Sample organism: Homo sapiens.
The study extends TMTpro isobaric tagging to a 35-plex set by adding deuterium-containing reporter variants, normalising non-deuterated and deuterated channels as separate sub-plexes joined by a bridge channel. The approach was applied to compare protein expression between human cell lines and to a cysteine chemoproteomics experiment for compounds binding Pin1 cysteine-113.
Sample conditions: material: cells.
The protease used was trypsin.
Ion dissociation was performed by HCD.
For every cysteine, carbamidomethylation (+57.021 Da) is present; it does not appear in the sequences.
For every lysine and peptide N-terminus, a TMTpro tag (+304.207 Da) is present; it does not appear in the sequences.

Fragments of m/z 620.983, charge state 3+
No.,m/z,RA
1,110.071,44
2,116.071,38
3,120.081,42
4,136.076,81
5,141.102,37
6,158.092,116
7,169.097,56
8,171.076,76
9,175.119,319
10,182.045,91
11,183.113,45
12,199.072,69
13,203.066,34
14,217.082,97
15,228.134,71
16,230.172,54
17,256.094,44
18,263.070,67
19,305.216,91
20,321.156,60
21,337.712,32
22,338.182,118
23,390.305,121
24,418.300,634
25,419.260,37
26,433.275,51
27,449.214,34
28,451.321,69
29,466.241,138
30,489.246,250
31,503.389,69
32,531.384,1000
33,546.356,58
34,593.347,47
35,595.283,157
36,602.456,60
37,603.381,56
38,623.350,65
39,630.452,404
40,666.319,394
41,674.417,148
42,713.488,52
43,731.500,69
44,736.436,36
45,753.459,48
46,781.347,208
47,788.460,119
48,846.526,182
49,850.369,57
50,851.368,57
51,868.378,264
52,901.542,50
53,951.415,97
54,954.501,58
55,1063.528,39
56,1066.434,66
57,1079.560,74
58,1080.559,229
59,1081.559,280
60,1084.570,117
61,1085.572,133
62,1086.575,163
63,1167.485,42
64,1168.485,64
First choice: LLVTDM[Oxidation]SDAEQYR
Match confidence: very high
Monoisotopic mass: 1859.9260 Da
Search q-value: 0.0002
Protein: Histone acetyltransferase type B catalytic subunit (HAT1, O14929)
Protein positions: 337-349
Organism: Homo sapiens
Measured neutral mass: 1859.927 Da
Order not shown by the fragments: none
Ion assignments:
imm Y 136.076
y1-NH3 158.092
y1 175.119
int. TD-H2O 199.072
int. SD 203.066
int. TD 217.082
int. DM[Oxidation] 263.070
intact tag 305.216
y2-NH3 321.156
y2 338.182
a1 390.305
b1 418.300
y3-NH3 449.214
y3 466.241
a2 503.389
b2 531.384
y4 595.283
a3 602.456
b3 630.452
y5 666.319
b4-H2O 713.488
b4 731.500
y6 781.347
b5 846.526
y7-H2O 850.369
y7-H2O M+1 851.368
y7 868.378
y8-CH4SO 951.415
y10-CH4SO 1167.485